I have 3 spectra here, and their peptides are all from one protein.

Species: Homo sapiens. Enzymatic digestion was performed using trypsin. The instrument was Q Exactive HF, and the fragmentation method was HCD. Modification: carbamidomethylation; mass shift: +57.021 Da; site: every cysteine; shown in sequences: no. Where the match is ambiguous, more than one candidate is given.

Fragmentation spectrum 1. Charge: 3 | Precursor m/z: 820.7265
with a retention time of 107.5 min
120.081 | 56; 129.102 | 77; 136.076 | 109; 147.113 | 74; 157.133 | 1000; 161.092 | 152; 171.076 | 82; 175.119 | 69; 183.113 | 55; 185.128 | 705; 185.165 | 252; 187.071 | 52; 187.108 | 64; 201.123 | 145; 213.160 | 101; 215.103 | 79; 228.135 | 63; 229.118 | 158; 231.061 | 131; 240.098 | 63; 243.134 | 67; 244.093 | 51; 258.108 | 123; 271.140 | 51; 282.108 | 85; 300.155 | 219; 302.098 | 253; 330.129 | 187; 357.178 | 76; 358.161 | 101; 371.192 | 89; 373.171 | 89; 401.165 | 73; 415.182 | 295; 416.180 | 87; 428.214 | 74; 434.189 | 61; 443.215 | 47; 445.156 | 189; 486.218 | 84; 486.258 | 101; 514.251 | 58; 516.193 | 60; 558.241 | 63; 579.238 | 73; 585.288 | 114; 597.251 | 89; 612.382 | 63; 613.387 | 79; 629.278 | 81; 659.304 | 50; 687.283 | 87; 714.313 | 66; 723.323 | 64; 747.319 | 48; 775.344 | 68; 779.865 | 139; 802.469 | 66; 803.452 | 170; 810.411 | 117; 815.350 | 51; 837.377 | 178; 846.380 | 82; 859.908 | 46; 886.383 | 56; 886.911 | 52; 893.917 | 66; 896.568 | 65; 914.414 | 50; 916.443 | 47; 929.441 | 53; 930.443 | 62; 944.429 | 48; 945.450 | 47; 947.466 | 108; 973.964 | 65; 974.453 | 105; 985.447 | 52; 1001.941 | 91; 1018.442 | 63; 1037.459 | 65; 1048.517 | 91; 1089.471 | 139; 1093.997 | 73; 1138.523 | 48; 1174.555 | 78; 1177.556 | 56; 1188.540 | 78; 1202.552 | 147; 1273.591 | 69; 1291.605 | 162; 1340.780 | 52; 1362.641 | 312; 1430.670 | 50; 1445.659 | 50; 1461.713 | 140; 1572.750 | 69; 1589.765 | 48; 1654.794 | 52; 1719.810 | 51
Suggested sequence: LADDVDLEQVANETHGHVGADLAA (99%)
Annotated peaks:
a(2) 157.133
y(2) 161.092
b(2) 185.128
int VGA 228.135
int GAD 244.093
b(3) 300.155
int ADD 302.098
int DDV 330.129
int EQV 357.178
int DLE 358.161
y(4)-H2O 371.192
int ADDV 401.165
b(4) 415.182
int ANET 416.180
int EQVA 428.214
int DVDL 443.215
int DDVD 445.156
int DLEQ 486.218
a(5) 486.258
b(5) 514.251
b(6) 629.278
y(9) 810.411
y(17)²⁺ 859.908
b(17)-NH3²⁺ 914.414
y(18)²⁺ 916.443
y(10) 947.466
y(19)²⁺ 973.964
y(11) 1048.517
b(21)²⁺ 1093.997
y(22)²⁺ 1138.523
y(12) 1177.556
y(13)-H2O 1273.591
y(13) 1291.605
y(14) 1362.641
y(15) 1461.713
y(16)-NH3 1572.750
y(16) 1589.765

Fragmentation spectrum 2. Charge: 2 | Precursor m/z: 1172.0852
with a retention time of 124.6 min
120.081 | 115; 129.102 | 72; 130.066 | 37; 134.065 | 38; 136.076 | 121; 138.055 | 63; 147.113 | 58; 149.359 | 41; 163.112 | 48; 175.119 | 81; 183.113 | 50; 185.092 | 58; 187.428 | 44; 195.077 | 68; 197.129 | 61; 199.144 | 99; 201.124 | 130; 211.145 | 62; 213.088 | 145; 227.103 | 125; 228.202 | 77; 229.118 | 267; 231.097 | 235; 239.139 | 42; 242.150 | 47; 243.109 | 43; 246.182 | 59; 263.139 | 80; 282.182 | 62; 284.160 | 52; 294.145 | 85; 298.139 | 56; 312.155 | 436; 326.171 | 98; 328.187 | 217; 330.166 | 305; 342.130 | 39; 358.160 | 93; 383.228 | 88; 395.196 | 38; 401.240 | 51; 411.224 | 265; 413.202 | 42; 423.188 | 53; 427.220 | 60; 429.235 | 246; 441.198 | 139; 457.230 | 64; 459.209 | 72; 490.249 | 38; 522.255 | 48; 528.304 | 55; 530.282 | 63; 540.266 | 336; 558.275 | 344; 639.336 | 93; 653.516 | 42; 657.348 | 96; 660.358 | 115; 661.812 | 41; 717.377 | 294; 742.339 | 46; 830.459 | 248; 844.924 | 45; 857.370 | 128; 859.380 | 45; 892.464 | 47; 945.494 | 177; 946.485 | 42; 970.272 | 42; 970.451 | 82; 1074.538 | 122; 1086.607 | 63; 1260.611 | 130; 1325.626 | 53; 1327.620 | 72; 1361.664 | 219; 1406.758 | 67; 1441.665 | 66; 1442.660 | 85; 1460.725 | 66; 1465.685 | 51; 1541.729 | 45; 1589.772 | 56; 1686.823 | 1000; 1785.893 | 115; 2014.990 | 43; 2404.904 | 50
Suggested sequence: ETVVEVPQ[Deamidated]VTWEDIGGLEDVK (99%)
Annotated peaks:
y(1)-H2O 129.102
y(1) 147.113
int TV-H2O 183.113
int VP 197.129
int VV 199.144
int TV 201.124
b(2)-H2O 213.088
int PQ[Deamidated] 227.103
int VE 229.118
b(2) 231.097
y(2) 246.182
b(3)-H2O 312.155
int EVP 326.171
int VVE 328.187
b(3) 330.166
int EDI 358.160
a(4) 401.240
b(4)-H2O 411.224
int PQ[Deamidated]VT 427.220
b(4) 429.235
int LEDV 457.230
y(4) 490.249
a(5) 530.282
b(5)-H2O 540.266
b(5) 558.275
b(6)-H2O 639.336
b(6) 657.348
y(6) 660.358
y(7) 717.377
int PQ[Deamidated]VTWE 742.339
y(8) 830.459
y(9) 945.494
y(10) 1074.538
y(11) 1260.611
y(12) 1361.664
y(13) 1460.725
y(14) 1589.772
y(15) 1686.823
y(16) 1785.893

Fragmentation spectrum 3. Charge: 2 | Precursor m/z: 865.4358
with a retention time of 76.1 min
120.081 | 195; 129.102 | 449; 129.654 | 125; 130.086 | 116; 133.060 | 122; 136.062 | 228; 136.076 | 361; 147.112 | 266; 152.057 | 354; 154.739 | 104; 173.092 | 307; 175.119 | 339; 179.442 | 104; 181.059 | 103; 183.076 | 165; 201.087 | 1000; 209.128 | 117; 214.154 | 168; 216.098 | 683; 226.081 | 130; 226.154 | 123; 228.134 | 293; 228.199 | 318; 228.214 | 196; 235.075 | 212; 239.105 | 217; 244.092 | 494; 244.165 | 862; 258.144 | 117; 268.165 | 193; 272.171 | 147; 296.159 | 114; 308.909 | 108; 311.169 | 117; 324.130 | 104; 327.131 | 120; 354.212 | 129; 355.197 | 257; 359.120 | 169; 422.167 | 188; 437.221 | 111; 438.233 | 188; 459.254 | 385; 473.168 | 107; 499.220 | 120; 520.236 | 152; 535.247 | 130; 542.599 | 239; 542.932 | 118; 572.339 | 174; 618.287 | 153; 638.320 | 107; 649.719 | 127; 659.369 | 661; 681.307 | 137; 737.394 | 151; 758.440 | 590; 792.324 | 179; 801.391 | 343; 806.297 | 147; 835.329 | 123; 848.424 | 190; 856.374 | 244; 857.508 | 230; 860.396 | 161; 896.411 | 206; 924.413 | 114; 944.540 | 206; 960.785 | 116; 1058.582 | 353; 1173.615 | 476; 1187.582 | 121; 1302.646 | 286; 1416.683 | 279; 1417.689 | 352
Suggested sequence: EAINEDNSVVSLSQPK (99%)
Annotated peaks:
y(1)-H2O 129.102
y(1)-NH3 130.086
y(1) 147.112
a(2) 173.092
b(2)-H2O 183.076
b(2) 201.087
y(2)-H2O 226.154
y(2) 244.165
b(3)-H2O 296.159
y(3)-H2O 354.212
y(3)-NH3 355.197
int NED 359.120
y(4) 459.254
y(5) 572.339
y(6) 659.369
y(7) 758.440
y(8) 857.508
y(9) 944.540
y(10) 1058.582
y(11) 1173.615
y(12) 1302.646
y(13) 1416.683
y(13)+i 1417.689

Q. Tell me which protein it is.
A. Transitional endoplasmic reticulum ATPase (VCP, P55072).

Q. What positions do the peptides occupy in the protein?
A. EAINEDNSVVSLSQPK (30-45), LADDVDLEQVANETHGHVGADLAA (390-413), ETVVEVPQVTWEDIGGLEDVK (466-486).

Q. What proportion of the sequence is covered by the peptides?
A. The protein has 806 residues and they cover 61 of them (8%).